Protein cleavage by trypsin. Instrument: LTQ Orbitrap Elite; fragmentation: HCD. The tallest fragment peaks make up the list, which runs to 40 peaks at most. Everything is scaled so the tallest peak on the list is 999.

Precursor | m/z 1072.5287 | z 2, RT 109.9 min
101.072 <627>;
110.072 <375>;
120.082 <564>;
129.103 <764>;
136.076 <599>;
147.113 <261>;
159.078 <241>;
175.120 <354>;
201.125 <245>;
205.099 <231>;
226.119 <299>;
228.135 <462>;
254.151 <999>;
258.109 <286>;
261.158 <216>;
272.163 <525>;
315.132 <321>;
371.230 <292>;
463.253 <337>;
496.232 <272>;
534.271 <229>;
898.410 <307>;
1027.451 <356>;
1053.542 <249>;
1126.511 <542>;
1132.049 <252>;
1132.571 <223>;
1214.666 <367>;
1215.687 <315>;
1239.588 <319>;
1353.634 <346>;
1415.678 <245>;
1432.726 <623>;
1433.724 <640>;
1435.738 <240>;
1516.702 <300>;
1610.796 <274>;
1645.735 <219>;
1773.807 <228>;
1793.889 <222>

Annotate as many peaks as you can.
147.113 y1 +K, 534.271 y4 +HYS, 898.410 y7 +SYN, 1027.451 y8 +E, 1126.511 y9 +V, 1239.588 y10 +I, 1353.634 y11 +N, 1516.702 y12 +Y, 1645.735 y13 +E, 1773.807 y14 +Q, 159.078 b2 +AS, 272.163 b3 +I, 371.230 b4 +V, 1610.796 b14, 129.103 y1-H2O, 254.151 b3-H2O, 201.125 int SI, 228.135 int VQ, 258.109 int QE, 101.072 immonium Q, 110.072 immonium H, 136.076 immonium Y

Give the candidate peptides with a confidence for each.
1) ASIVQEYNIVESYNHYSK, probability 0.99

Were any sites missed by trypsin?
Zero missed sites.

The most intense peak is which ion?
At m/z 254.151 the ion is b3-H2O, which denotes the first 3 residues (ASI), charge 1+ after loss of water.